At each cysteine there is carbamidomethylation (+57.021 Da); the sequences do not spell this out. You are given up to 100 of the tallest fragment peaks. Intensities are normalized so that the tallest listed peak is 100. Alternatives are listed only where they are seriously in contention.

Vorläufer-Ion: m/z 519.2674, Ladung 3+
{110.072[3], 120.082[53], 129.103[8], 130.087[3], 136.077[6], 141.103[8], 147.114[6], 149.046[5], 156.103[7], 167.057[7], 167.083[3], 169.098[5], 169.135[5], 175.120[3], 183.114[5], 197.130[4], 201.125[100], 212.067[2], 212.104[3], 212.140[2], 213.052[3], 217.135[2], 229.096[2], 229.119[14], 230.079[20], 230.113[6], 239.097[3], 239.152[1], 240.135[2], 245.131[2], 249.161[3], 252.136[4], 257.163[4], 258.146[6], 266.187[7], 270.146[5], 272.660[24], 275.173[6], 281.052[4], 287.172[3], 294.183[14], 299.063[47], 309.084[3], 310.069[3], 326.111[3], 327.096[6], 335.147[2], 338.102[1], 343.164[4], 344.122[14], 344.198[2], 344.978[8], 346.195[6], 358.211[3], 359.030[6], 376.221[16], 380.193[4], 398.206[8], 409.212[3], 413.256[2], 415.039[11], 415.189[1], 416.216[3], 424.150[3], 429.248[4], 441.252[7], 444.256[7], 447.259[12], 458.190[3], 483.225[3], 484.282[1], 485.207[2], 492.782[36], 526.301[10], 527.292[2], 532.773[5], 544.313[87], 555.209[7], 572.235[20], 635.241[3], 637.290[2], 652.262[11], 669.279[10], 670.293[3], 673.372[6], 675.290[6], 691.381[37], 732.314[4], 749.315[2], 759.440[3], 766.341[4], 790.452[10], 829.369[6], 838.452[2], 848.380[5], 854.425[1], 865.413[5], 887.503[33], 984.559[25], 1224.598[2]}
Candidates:
1. DINDNPPVFPATQK, 99%
Modified residues: none
Precursor error: +8.1 ppm
Backbone bonds with an ion: 12 of 13
Observed mass: 1554.780 Da
Stretches of unproven order: D1-I2
Fragment assignments: 120.082: imm. F | 129.103: y1-H2O | 130.087: y1-NH3 | 141.103: int(PA-CO) | 147.114: y1 | 169.098: int(PA) | 169.135: int(PV-CO) | 197.130: int(PV) | 201.125: a2 | 212.104: int(NP) | 217.135: int(FP-CO) | 229.119: b2 | 230.079: int(ND) | 230.113: int(TQ) | 245.131: int(FP) | 252.136: int(PAT-H2O) | 257.163: y2-H2O | 258.146: y2-NH3 | 270.146: int(PAT) | 272.660: y5^2 | 275.173: y2 | 294.183: int(PPV) | 343.164: b3 | 344.122: int(NDN) | 344.198: int(PVF) | 346.195: y6^2 | 358.211: y3-H2O | 376.221: y3 | 398.206: int(PATQ) | 429.248: y4-H2O | 441.252: int(PPVF) | 444.256: y8^2 | 447.259: y4 | 458.190: b4 | 492.782: y9^2 | 526.301: y5-H2O | 544.313: y5 | 555.209: b5-NH3 | 572.235: b5 | 652.262: b6-NH3 | 673.372: y6-H2O | 691.381: y6 | 749.315: b7-NH3 | 766.341: b7 | 790.452: y7 | 848.380: b8-NH3 | 865.413: b8 | 887.503: y8 | 984.559: y9

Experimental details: Sample source (organism): Homo sapiens. The digest was prepared with trypsin. The peptide ions were fragmented by HCD.